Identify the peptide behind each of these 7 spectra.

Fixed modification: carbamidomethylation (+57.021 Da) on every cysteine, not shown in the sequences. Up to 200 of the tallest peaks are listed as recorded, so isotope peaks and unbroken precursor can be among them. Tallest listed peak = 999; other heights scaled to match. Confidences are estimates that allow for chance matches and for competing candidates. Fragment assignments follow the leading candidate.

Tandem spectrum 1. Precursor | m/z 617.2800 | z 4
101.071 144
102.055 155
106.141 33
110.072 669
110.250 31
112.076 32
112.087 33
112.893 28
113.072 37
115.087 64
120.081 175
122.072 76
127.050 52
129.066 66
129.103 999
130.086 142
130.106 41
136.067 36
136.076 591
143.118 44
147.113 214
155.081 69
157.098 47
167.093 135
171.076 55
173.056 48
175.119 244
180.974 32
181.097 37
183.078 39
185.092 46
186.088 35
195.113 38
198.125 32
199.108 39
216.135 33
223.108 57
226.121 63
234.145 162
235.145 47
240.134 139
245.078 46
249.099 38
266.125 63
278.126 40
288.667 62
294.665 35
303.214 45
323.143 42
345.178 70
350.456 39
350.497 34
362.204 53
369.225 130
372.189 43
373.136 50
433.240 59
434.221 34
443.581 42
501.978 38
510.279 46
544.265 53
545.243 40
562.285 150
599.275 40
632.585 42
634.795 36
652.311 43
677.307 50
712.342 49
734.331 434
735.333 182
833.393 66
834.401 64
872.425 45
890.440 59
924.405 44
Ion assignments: y1 +K = 147.113, y2 +S = 234.145, y3 +Q = 362.204, y4 +A = 433.240, y5 +E = 562.285, y6 +D = 677.307, y7 +G = 734.331, y8 +V = 833.393, y1-H2O = 129.103, y1-NH3 = 130.086, y2-H2O = 216.135, y3-NH3 = 345.178, int(QKD) = 372.189, int(GDEA) = 373.136, Q immonium = 101.071, E immonium = 102.055, H immonium = 110.072, Y immonium = 136.076, y1-H2O 13C = 130.106, y7 13C = 735.333, y8 13C = 834.401
Proposed sequence: (+42.01)-HQGVMVGMGQKDCYVGDEAQSK - probable, 85%

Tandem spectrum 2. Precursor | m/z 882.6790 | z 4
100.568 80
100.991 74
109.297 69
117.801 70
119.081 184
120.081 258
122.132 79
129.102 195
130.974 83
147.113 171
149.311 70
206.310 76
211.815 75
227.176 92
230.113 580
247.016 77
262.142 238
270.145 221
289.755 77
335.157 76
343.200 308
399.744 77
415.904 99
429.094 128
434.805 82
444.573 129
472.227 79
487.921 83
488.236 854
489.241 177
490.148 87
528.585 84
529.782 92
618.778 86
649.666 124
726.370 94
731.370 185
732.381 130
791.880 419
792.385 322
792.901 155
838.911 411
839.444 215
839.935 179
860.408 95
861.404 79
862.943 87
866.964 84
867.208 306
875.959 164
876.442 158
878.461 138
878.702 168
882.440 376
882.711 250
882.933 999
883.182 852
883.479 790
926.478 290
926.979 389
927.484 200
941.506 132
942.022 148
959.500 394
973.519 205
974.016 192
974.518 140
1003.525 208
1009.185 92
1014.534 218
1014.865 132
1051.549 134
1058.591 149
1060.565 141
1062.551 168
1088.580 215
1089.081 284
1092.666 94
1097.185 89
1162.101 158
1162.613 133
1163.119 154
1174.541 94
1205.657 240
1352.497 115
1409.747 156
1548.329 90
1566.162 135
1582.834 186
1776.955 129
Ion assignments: y1 +K = 147.113, y2 +D = 262.142, y4 +PE = 488.236, y6 +KD = 731.370, y9++ +VEV = 529.782, y15++ = 838.911, b2 +TQ = 230.113, b3 +L = 343.200, b12++ = 791.880, y1-H2O = 129.102, y21-H2O++ = 1174.541, b7-NH3 = 860.408, int(PAT) = 270.145, F immonium = 120.081, y4 13C = 489.241, b12++ 13C = 792.385, b7-NH3 13C = 861.404
Proposed sequence: TQLYDKQREEYQPATPGLGM(+15.99)FVEVKDPEDK - probable, 90%

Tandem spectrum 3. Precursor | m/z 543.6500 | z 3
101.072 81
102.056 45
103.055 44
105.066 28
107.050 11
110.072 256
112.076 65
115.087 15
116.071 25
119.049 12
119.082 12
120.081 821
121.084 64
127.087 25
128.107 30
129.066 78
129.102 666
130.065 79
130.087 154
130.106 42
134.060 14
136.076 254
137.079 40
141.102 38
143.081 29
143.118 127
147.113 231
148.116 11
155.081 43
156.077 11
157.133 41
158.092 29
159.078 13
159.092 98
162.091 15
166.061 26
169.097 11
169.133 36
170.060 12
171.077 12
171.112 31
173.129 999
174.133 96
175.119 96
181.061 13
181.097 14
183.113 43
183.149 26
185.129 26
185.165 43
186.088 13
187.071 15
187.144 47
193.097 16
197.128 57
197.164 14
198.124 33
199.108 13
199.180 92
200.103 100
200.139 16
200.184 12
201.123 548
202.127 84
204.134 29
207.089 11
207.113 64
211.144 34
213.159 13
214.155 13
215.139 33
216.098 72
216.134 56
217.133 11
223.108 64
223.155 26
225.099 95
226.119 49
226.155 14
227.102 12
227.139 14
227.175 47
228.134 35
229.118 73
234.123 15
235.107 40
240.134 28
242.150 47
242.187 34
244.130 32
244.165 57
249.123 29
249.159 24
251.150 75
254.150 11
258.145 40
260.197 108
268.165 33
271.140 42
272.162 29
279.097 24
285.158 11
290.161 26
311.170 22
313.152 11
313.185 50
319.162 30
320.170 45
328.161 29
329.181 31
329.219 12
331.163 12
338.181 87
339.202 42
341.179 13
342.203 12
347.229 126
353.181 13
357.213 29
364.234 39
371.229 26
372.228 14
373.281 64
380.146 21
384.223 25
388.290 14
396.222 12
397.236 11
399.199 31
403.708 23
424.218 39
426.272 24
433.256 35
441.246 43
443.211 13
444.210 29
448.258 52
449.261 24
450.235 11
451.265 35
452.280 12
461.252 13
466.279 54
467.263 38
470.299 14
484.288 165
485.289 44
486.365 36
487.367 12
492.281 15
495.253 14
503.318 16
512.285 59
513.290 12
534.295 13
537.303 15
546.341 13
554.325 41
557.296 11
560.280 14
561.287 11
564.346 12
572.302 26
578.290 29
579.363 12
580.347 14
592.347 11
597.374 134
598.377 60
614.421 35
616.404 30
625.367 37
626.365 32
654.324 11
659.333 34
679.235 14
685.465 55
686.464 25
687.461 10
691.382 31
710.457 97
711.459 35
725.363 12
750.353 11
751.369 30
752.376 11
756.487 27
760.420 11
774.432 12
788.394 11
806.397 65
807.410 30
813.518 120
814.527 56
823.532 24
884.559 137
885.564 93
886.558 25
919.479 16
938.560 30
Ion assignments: y1 +K = 147.113, y2 +L = 260.197, y3 +S = 347.229, y4 +H = 484.288, y5 +I = 597.374, y6 +I = 710.457, y7 +I = 823.532, y8 +D = 938.560, b2 +FS = 235.107, b4 +KS = 450.235, b5 +Q = 578.290, b6 +L = 691.382, b7 +D = 806.397, b7++ = 403.708, b8 +I = 919.479, y1-H2O = 129.102, y1-NH3 = 130.087, y2-H2O = 242.187, y3-H2O = 329.219, y4-H2O = 466.279, y4-NH3 = 467.263, y5-H2O = 579.363, y5-NH3 = 580.347, y11-NH3++ = 625.367, b5-H2O = 560.280, b7-H2O = 788.394, a2 = 207.113, int(SQL-H2O) = 311.170, int(IHS-H2O) = 320.170, int(SQL) = 329.181, int(IHS) = 338.181, int(LDI) = 342.203, int(IIH) = 364.234, int(SQLD) = 444.210, int(IIHS) = 451.265, Q immonium = 101.072, H immonium = 110.072, F immonium = 120.081, F immonium 13C = 121.084, y1-H2O 13C = 130.106, y1 13C = 148.116, y4 13C = 485.289, y5 13C = 598.377, y6 13C = 711.459
Proposed sequence: FSKSQLDIIIHSLK - secure, 99%

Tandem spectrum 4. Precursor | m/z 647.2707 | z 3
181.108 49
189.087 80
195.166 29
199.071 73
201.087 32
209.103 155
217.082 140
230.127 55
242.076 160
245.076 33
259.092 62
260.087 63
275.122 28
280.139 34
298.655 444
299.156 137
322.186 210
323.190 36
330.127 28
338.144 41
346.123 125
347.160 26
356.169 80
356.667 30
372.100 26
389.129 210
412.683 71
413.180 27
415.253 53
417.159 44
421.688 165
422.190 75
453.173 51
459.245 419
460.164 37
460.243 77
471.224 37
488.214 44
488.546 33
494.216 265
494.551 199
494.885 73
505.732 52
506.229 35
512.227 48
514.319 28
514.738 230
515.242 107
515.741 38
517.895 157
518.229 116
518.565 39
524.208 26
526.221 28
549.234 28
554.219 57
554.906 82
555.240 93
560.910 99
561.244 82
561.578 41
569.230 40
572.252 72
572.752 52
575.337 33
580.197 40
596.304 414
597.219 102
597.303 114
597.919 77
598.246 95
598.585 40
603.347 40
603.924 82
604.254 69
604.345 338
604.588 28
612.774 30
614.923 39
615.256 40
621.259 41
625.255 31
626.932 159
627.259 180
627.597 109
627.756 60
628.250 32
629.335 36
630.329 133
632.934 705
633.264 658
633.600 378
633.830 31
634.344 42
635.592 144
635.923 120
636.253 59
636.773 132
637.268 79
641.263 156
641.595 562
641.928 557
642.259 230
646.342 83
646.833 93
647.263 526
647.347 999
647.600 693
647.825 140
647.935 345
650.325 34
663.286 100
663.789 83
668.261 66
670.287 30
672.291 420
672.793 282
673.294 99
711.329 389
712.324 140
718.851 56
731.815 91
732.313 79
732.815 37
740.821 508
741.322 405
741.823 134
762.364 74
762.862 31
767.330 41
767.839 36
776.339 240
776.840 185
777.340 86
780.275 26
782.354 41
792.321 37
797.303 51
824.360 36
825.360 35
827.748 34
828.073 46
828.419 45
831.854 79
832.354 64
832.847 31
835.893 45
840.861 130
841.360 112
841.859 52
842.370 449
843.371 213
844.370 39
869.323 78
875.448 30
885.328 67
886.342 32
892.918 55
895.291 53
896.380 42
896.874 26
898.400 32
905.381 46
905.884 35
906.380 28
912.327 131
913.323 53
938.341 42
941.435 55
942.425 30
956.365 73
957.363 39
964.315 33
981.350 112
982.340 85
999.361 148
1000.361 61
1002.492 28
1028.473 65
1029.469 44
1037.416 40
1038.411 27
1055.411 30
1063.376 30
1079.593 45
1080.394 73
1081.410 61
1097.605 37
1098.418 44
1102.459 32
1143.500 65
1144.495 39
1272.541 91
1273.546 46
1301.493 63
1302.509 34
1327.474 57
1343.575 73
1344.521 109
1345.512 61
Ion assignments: y2 +FR = 322.186, y3 +H = 459.245, y3++ = 230.127, y4 +H = 596.304, y4++ = 298.655, y5 +D = 711.329, y5++ = 356.169, y6 +M = 842.370, y6++ = 421.688, y7 +V = 941.435, y7++ = 471.224, y8 +S = 1028.473, y8++ = 514.738, y9 +D = 1143.500, y9++ = 572.252, y10 +E = 1272.541, y10++ = 636.773, y11 +A = 1343.575, y11++ = 672.291, y12++ +H = 740.821, y13++ +A = 776.339, y13+++ = 517.895, y14++ +E = 840.861, y14+++ = 560.910, y15++ +E = 905.381, y15+++ = 603.924, b2 +(+43.01)-SE = 260.087, b3 +E = 389.129, b4 +A = 460.164, b5 +H = 597.219, b6 +A = 668.261, b7 +E = 797.303, b8 +D = 912.327, b9 +S = 999.361, y5-H2O++ = 347.160, y6-H2O = 824.360, y6-H2O++ = 412.683, y6-NH3++ = 413.180, y8-H2O++ = 505.732, y11-H2O++ = 663.286, y12-H2O++ = 731.815, y13-H2O++ = 767.330, y14-H2O++ = 831.854, y15-H2O++ = 896.380, b2-H2O = 242.076, b9-H2O = 981.350, a5 = 569.230, prec-H2O+++ = 641.263, prec-NH3+++ = 641.595, int(AH-CO) = 181.108, int(EA) = 201.087, int(AH) = 209.103, int(ED-CO) = 217.082, int(ED) = 245.076, int(EE) = 259.092, int(HH) = 275.122, int(AHA) = 280.139, int(EEA) = 330.127, int(EAH) = 338.144, int(HHF) = 422.190, int(HAED) = 453.173, y4++ 13C = 299.156, y2 13C = 323.190, y8++ 13C = 515.242, y8++ 13C2 = 515.741, y13+++ 13C = 518.229, y13+++ 13C2 = 518.565, y14+++ 13C = 561.244, y14+++ 13C2 = 561.578, y9++ 13C = 572.752, y4 13C = 597.303, y15+++ 13C = 604.254, y15+++ 13C2 = 604.588, y10++ 13C = 637.268, prec-NH3+++ 13C = 641.928, prec-NH3+++ 13C2 = 642.259, y11-H2O++ 13C = 663.789, y11++ 13C = 672.793, y11++ 13C2 = 673.294, y12-H2O++ 13C = 732.313, y12-H2O++ 13C2 = 732.815, y12++ 13C = 741.322, y12++ 13C2 = 741.823, y13-H2O++ 13C = 767.839, y13++ 13C = 776.840, y13++ 13C2 = 777.340, y6-H2O 13C = 825.360, y14-H2O++ 13C = 832.354, y14++ 13C = 841.360, y14++ 13C2 = 841.859, y6 13C = 843.371, y6 13C2 = 844.370, y15-H2O++ 13C = 896.874, y15++ 13C = 905.884, y15++ 13C2 = 906.380, b8 13C = 913.323, b9 13C = 1000.361, y8 13C = 1029.469, y9 13C = 1144.495, y10 13C = 1273.546
Proposed sequence: (+43.01)-SEEAHAEDSVMDHHFR - secure, 99%

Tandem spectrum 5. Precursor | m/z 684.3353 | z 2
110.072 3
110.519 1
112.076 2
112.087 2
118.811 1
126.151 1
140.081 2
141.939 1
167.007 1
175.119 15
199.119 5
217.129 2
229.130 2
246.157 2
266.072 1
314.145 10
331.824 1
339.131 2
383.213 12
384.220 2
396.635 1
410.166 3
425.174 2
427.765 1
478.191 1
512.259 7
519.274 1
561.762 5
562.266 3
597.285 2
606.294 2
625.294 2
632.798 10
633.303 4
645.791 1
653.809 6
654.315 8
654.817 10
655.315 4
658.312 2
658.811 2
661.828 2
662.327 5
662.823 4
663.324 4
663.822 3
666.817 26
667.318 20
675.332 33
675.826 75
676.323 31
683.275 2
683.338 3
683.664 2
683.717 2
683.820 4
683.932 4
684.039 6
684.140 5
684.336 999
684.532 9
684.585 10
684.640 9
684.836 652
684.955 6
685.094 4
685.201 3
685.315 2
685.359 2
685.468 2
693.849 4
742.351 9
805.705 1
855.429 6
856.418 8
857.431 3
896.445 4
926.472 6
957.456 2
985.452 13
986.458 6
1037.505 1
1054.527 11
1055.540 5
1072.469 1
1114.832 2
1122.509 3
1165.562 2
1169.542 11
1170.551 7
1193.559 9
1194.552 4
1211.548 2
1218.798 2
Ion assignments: y1 +R = 175.119, y2 +A = 246.157, y3 +H = 383.213, y4 +E = 512.259, y6 +TE = 742.351, y7 +L = 855.429, y8 +A = 926.472, y9 +Q = 1054.527, y10 +D = 1169.542, b1 +(+42.01)-R = 199.119, b2 +D = 314.145, b7 = 856.418, b8 +E = 985.452, b9 +H = 1122.509, b9++ = 561.762, b10 +A = 1193.559, b10++ = 597.285, y2-NH3 = 229.130, y9-NH3 = 1037.505, b3-NH3 = 425.174, a10 = 1165.562, prec-H2O++ = 675.332, prec-NH3++ = 675.826, prec++ = 684.336, H immonium = 110.072, R-NH3 immonium = 112.087, y3 13C = 384.220, b9++ 13C = 562.266, prec-NH3++ 13C = 676.323, b8 13C = 986.458, y9 13C = 1055.540, y10 13C = 1170.551, b10 13C = 1194.552
Proposed sequence: (+42.01)-RDQALTEEHAR - secure, 99%

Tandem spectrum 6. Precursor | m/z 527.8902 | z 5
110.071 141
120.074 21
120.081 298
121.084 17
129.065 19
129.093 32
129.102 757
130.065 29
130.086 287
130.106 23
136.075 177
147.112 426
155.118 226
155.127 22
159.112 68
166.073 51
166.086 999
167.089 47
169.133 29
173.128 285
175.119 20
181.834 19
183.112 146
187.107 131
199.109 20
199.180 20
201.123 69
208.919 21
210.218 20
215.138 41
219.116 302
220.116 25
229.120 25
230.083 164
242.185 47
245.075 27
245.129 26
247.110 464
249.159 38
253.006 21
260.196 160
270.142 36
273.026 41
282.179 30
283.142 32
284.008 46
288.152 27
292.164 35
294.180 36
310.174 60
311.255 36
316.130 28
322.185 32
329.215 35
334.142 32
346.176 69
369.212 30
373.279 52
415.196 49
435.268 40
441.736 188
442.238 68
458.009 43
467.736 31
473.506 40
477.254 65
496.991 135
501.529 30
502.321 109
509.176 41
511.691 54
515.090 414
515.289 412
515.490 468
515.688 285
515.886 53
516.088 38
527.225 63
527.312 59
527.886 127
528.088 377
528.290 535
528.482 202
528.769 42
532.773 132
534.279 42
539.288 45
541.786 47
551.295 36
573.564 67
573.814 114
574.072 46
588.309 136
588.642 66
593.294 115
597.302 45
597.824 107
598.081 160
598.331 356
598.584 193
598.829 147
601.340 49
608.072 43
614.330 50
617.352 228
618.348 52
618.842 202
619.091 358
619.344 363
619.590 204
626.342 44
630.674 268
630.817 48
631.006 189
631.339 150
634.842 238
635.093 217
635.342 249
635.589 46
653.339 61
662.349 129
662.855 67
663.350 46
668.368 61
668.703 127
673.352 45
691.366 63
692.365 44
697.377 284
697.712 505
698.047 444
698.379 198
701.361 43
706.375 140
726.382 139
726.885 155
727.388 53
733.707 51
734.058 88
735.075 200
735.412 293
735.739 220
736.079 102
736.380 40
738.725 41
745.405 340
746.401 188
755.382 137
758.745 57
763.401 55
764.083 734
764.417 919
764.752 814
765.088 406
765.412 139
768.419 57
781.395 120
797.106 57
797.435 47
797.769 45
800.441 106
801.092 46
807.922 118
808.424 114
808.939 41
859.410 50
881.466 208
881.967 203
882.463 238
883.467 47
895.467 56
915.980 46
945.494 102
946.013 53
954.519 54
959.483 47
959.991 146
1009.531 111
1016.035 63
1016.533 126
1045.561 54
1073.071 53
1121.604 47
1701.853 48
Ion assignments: y1 +K = 147.112, y2 +L = 260.196, y3 +L = 373.279, y4 +E = 502.321, y5 +D = 617.352, y7 +GA = 745.405, y8++ +H = 441.736, y9++ +A = 477.254, y11++ +LQ = 597.824, y12++ +E = 662.349, y14++ +YK = 807.922, y15++ +F = 881.466, y16+++ +K = 630.674, y17+++ +L = 668.368, y18++ +S = 1045.561, y18+++ = 697.377, y19+++ +I = 735.075, y20+++ +S = 764.083, y21+++ +V = 797.106, b2 +VM(+15.99) = 247.110, b3 +V = 346.176, b16++ = 946.013, y1-H2O = 129.102, y1-NH3 = 130.086, y2-H2O = 242.185, y10-NH3++ = 532.773, y12-H2O++ = 653.339, b2-CH4SO = 183.112, b3-CH4SO = 282.179, b4-CH4SO = 369.212, b4-H2O = 415.196, a2 = 219.116, prec-CH4SO^5 = 515.090, prec^5 = 527.886, int(SIS-H2O) = 270.142, int(SIS) = 288.152, int(M(+15.99)VS-H2O) = 316.130, int(SLK) = 329.215, int(M(+15.99)VS) = 334.142, H immonium = 110.071, F immonium = 120.081, Y immonium = 136.075, F immonium 13C = 121.084, y1-H2O 13C = 130.106, a2 13C = 220.116, y8++ 13C = 442.238, prec-CH4SO^5 13C = 515.289, prec-CH4SO^5 13C2 = 515.490, prec-CH4SO^5 13C3 = 515.688, prec^5 13C = 528.088, prec^5 13C2 = 528.290, y16+++ 13C = 631.006, y16+++ 13C2 = 631.339, y12++ 13C = 662.855, y12++ 13C2 = 663.350, y17+++ 13C = 668.703, y18+++ 13C = 697.712, y18+++ 13C2 = 698.047, y18+++ 13C3 = 698.379, y19+++ 13C = 735.412, y20+++ 13C = 764.417, y20+++ 13C2 = 764.752, y20+++ 13C3 = 765.088, y21+++ 13C = 797.435, y21+++ 13C2 = 797.769, y14++ 13C = 808.424, y15++ 13C = 881.967, y15++ 13C2 = 882.463
Proposed sequence: VM(+15.99)VSISLKFYKELQAHGADELLK - secure, 99%

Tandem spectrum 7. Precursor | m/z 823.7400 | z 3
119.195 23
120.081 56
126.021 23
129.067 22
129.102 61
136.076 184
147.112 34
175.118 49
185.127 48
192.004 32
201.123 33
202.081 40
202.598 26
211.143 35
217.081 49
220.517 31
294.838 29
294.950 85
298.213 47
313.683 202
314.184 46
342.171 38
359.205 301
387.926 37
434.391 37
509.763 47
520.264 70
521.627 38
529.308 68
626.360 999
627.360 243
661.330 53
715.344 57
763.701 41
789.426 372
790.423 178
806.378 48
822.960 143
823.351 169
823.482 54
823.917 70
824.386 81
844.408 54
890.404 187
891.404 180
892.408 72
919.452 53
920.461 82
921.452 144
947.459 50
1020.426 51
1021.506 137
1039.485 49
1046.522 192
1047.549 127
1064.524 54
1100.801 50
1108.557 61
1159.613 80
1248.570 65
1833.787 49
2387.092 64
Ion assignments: y1 +R = 175.118, y3 +PS = 359.205, y5 +GL = 529.308, y6 +P = 626.360, y6++ = 313.683, y7 +Y = 789.426, y8 +M = 920.461, y9 +T = 1021.506, y10 +S = 1108.557, y3-NH3 = 342.171, int(LS) = 201.123, int(SGG) = 202.081, int(LP) = 211.143, F immonium = 120.081, Y immonium = 136.076, y6++ 13C = 314.184, y6 13C = 627.360, y7 13C = 790.423
Proposed sequence: (+43.01)-SEFYKHIVLSGGSTMYPGLPSR - probable, 90%

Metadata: Sample species: Homo sapiens. The protease here was trypsin. Fragmentation type: HCD.